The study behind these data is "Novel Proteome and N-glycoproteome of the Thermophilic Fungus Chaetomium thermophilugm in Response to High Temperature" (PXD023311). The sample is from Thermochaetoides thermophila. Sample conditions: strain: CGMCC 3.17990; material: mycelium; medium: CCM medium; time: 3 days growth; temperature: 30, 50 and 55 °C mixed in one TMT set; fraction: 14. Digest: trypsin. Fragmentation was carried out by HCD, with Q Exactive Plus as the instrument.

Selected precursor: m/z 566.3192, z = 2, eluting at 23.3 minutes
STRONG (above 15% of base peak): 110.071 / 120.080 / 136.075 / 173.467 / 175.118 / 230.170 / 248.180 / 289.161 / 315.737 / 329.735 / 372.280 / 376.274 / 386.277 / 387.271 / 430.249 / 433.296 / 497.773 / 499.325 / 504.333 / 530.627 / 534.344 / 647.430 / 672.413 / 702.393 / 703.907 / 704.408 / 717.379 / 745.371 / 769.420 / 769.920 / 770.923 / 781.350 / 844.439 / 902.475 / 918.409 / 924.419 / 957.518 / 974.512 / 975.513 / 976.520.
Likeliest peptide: [TMT6plex]-AEWEVLR - 0.95
Modified residues: a TMT 6/10/11-plex tag on the N-terminus; Formula: C49[13C]4H83N12[15N]O14; Mass error: -4.3 ppm; Intensity explained: 26%; Bond coverage: 4 of 6; Protein: Uncharacterized protein (CTHT_0001040, G0RYY7); Precursor neutral mass: 1130.624 Da
Assigned peaks:
| m/z | ion |
|---|---|
| 230.170 | whole tag |
| 175.118 | y_1 |
| 745.371 | b_4 |
| 844.439 | b_5 |
| 702.393 | y_5 |
| 430.249 | b_2 |
| 957.518 | b_6 |
| 387.271 | y_3 |
| 717.379 | a_4 |